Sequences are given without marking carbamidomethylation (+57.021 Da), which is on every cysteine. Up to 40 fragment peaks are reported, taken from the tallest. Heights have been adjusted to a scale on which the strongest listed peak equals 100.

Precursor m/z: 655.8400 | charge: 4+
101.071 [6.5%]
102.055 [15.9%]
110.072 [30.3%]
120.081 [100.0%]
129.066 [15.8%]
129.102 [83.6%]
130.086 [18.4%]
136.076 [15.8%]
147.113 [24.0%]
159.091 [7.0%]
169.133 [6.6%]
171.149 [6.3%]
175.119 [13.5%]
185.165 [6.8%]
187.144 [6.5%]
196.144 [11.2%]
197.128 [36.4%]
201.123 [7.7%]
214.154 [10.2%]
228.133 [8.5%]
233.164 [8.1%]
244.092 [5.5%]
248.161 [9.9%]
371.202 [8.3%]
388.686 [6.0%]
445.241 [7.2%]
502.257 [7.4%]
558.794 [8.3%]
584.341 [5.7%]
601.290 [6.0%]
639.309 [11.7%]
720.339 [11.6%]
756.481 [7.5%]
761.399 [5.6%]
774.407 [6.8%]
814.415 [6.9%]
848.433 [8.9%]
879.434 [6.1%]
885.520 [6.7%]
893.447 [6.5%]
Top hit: QIDSVNHINLFFTELKEEDVTK at M+1
Match probability: 0.60
Observed mass: 2619.331 Da (M+1 peak)
Annotation:
mz,ion
120.08,immonium F
129.10,y1-H2O
110.07,immonium H
147.11,y1
130.09,y1-NH3
102.06,immonium E
639.31,b6-H2O
720.34,y6
214.15,a2
248.16,y2
848.43,y7
228.13,internal IN
558.79,b10-H2O^2
201.12,internal VT
502.26,b9-H2O^2
101.07,a1
388.69,b7-H2O^2

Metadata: The sample was prepared from Homo sapiens. The study profiles proteomes of primary human endothelial cells and fibroblasts activated with interleukin 1-beta, fractionated into secreted, cytoplasmic and nuclear proteins, to define cell type-specific inflammatory signatures. This dataset holds the cytoplasmic fraction of untreated (control) normal human dermal fibroblasts, with biological and technical replicates. Experimental condition: material: primary fibroblasts; treatment: untreated control; extract: cytoplasmic fraction; method: LC-MS/MS data-dependent, Q Exactive, label-free. The digesting enzyme was trypsin. The spectra were recorded with HCD fragmentation.